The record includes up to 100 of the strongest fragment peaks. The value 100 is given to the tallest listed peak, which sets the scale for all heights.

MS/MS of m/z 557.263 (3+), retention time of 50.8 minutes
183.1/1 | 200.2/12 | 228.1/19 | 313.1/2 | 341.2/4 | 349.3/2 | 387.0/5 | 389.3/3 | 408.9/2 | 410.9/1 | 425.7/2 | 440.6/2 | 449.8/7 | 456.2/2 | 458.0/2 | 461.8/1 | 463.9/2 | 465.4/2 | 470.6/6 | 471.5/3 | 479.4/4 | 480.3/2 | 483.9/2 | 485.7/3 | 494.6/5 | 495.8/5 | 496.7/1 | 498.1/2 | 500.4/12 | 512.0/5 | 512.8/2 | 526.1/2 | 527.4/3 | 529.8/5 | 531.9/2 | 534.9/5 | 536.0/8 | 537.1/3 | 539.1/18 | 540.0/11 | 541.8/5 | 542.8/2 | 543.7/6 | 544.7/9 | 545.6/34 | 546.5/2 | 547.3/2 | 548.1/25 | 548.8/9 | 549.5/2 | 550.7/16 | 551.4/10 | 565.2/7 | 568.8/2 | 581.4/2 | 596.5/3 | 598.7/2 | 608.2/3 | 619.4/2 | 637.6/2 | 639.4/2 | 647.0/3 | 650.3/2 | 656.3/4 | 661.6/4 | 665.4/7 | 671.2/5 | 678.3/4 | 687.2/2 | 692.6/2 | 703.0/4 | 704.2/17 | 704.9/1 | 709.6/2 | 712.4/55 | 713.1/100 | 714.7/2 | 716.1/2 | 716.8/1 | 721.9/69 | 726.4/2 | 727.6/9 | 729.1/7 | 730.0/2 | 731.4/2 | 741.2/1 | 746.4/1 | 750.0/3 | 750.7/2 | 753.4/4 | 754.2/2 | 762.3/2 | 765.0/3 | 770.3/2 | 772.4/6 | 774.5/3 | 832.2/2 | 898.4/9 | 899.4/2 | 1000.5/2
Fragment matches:
349.3: y3
565.2: y5
712.4: y6
898.4: y7
449.8: y7(2+)
500.4: y8(2+)
665.4: y11(2+)
721.9: y12(2+)
228.1: b2
341.2: b3
456.2: b4
772.4: b7
547.3: y5-18
548.1: y5-17
200.2: a2
544.7: b9-18(2+) or b9-17(2+)
551.4: p-18(3+)
899.4: y7+i
ID: NIIN[Deamidated]SQTWM[Oxidation]SETTK, probability 0.90; or NIINSQ[Deamidated]TWM[Oxidation]SETTK, probability 0.05
Too few site-determining ions to place the modification firmly.
Formula: C70H112N18O27S
Explained intensity: 39%
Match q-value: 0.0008
Order not fixed by the main ion series: N1-I2, S5-Q6, S10-E11, T12-K14

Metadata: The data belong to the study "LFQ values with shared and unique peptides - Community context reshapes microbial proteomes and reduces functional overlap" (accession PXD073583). The sample: medium: YCFA medium. Proteins were subjected to digestion with trypsin. Fragmentation technique: CID. The fragment scans are low resolution (about ±0.5 m/z).